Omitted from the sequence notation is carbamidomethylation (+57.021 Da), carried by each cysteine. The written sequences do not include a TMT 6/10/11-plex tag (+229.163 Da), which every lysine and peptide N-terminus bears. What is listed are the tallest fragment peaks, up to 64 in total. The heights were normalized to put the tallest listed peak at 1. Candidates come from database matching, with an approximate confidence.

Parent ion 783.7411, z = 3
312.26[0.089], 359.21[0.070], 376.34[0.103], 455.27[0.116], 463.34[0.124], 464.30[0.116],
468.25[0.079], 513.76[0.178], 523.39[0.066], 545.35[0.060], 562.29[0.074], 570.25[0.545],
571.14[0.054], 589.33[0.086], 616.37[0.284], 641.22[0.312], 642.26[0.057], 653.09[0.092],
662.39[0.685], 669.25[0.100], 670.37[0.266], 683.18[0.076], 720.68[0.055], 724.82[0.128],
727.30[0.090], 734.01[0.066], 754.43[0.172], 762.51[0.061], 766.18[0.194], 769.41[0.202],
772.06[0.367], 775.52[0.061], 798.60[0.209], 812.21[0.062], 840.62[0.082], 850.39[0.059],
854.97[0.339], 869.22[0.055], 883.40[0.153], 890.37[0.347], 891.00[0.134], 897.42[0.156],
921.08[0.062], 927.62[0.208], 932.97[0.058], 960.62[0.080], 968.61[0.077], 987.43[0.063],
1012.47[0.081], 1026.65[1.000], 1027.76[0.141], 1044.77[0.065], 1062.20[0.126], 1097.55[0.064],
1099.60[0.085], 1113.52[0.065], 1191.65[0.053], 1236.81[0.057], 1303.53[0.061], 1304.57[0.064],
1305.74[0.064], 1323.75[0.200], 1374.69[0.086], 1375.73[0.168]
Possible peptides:
1) TDVAPVDVPLTEELADDLAH [firm]
Chemical formula: C100[13C]4H166N23[15N]O37 | Theoretical neutral mass: 2348.1950 Da | Share of listed intensity explained: 60% | Protein's organism: Paratrimastix pyriformis | Precursor neutral mass: 2348.201 Da
Explained peaks:
312.26[0.089] "none", 359.21[0.070] "none", 376.34[0.103] "none", 455.27[0.116] "y4", 463.34[0.124] "none", 464.30[0.116] "none",
468.25[0.079] "none", 513.76[0.178] "none", 523.39[0.066] "none", 545.35[0.060] "b3", 562.29[0.074] "none", 570.25[0.545] "y5",
571.14[0.054] "y5 isotope", 589.33[0.086] "none", 616.37[0.284] "b4", 641.22[0.312] "y6", 642.26[0.057] "y6 isotope", 653.09[0.092] "none",
662.39[0.685] "y12^2", 669.25[0.100] "b11^2", 670.37[0.266] "none", 683.18[0.076] "none", 720.68[0.055] "none", 724.82[0.128] "none",
727.30[0.090] "none", 734.01[0.066] "b12^2", 754.43[0.172] "y7", 762.51[0.061] "none", 766.18[0.194] "none", 769.41[0.202] "y14^2",
772.06[0.367] "none", 775.52[0.061] "none", 798.60[0.209] "b13^2", 812.21[0.062] "none", 840.62[0.082] "none", 850.39[0.059] "none",
854.97[0.339] "b14^2", 869.22[0.055] "none", 883.40[0.153] "y8", 890.37[0.347] "b15^2", 891.00[0.134] "none", 897.42[0.156] "none",
921.08[0.062] "none", 927.62[0.208] "b7", 932.97[0.058] "none", 960.62[0.080] "none", 968.61[0.077] "none", 987.43[0.063] "none",
1012.47[0.081] "y9", 1026.65[1.000] "b8", 1027.76[0.141] "b8 isotope", 1044.77[0.065] "none", 1062.20[0.126] "b18^2", 1097.55[0.064] "b19^2",
1099.60[0.085] "none", 1113.52[0.065] "y10", 1191.65[0.053] "none", 1236.81[0.057] "b10", 1303.53[0.061] "none", 1304.57[0.064] "none",
1305.74[0.064] "y12-H2O", 1323.75[0.200] "y12", 1374.69[0.086] "none", 1375.73[0.168] "none"

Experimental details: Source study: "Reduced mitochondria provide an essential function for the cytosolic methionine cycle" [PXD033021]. Organism: Paratrimastix pyriformis. The sample: material: cells; tmt channels: differential centrifugation subcellular fractions (LOPIT). The digest was prepared with trypsin. Precursors were fragmented using CID; instrument: Orbitrap Fusion. Fragment tolerance: 0.5 m/z.